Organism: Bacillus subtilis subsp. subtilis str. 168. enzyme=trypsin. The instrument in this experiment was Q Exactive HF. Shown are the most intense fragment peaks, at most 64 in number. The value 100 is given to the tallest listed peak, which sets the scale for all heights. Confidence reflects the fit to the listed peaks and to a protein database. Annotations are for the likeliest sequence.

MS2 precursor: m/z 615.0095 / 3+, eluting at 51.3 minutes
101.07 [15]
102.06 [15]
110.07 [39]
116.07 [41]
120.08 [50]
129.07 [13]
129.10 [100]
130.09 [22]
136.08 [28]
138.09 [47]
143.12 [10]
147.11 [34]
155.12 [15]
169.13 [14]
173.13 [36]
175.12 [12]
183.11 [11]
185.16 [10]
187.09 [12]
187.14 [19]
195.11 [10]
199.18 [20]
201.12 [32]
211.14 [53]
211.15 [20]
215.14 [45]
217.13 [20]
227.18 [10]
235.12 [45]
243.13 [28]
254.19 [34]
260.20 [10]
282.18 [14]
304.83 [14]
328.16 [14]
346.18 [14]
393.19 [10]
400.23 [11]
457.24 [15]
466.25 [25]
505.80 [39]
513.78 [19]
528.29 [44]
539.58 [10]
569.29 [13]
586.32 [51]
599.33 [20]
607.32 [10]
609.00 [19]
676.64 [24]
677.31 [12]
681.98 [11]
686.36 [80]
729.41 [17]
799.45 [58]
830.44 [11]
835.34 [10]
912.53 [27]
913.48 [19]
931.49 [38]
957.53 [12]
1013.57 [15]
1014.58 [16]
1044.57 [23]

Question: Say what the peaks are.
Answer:
147.11  y1
528.29  y4
599.33  y5
686.36  y6
799.45  y7
400.23  y7(2+)
912.53  y8
1013.57  y9
586.32  b5
830.44  b7
931.49  b8
466.25  b8(2+)
1044.57  b9
129.10  y1-H2O
130.09  y1-NH3
569.29  b5-NH3
913.48  b8-H2O
457.24  b8-H2O(2+)
513.78  b9-H2O(2+)
609.00  p-H2O(3+)
328.16  internal PFT-H2O
346.18  internal PFT
393.19  internal SAPH
101.07  imm Q
102.06  imm E
110.07  imm H
120.08  imm F
1014.58  y9 13C

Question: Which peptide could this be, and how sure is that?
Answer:
- KTVEQPFTILSAPHFK - 0.99

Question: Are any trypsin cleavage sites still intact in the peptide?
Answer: Missed cleavage count: 1; located after K1.

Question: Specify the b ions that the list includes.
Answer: b5, b7, b8 and b9.

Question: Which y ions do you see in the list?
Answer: y1, y4, y5, y6, y7, y8 and y9.

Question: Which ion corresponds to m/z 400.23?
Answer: The signal at m/z 400.23 corresponds to y7(2+), namely the last 7 residues (LSAPHFK), charge 2+.